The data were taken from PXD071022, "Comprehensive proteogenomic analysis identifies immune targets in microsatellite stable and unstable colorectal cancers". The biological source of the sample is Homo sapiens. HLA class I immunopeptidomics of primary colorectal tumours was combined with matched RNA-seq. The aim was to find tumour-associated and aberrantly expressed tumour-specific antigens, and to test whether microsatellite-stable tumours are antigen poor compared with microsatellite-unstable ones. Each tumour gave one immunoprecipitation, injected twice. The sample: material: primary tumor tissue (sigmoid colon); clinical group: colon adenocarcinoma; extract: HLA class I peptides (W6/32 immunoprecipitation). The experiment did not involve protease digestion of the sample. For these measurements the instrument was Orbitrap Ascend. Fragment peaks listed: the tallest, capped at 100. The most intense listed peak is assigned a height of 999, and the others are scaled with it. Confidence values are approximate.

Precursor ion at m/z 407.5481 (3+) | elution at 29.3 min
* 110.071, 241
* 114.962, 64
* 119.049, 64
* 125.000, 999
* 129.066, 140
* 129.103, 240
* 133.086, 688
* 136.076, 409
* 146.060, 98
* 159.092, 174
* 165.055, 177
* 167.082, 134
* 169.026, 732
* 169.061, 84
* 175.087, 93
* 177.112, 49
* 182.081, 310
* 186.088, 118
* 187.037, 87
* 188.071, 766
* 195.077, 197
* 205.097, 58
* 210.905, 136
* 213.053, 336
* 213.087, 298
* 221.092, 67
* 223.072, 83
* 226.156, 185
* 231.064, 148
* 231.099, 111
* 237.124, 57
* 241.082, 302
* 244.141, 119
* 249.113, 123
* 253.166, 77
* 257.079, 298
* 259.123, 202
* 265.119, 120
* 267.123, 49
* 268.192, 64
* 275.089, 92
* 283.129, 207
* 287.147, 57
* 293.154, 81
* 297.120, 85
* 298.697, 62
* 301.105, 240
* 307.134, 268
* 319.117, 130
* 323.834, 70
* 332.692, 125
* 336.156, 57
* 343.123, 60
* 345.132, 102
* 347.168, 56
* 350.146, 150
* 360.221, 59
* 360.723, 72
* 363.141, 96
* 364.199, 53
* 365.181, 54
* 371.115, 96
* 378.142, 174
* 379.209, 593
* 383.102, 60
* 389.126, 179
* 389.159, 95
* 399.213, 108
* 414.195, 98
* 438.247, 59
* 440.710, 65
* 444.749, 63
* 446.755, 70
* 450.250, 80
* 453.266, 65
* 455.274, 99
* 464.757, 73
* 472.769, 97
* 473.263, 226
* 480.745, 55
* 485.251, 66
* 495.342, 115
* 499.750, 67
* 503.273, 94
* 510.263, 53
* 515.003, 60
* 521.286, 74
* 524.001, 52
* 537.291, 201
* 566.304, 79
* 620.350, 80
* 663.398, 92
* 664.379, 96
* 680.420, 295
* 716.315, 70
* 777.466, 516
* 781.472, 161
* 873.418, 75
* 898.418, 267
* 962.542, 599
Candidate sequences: {"EEGQLRPKTY": 0.99}
PTMs: none
Matched intensity: 22%
Cleavages seen: 6 of 9
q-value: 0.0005
Protein: DDB1- and CUL4-associated factor 15 (DCAF15, Q66K64)
Taxon: Homo sapiens
Precursor neutral mass: 1219.622 Da
Fragment assignments: 182.081 is y(1); 283.129 is y(2); 664.379 is y(5); 332.692 is y(5)^2; 777.466 is y(6); 453.266 is y(7)^2; 962.542 is y(8); 265.119 is y(2)-H2O; 444.749 is y(7)-NH3^2; 472.769 is y(8)-H2O^2; 473.263 is y(8)-NH3^2; 537.291 is y(9)-H2O^2; 241.082 is b(2)-H2O; 231.099 is a(2); 455.274 is internal GQLR; 495.342 is internal LRPK; 136.076 is imm. Y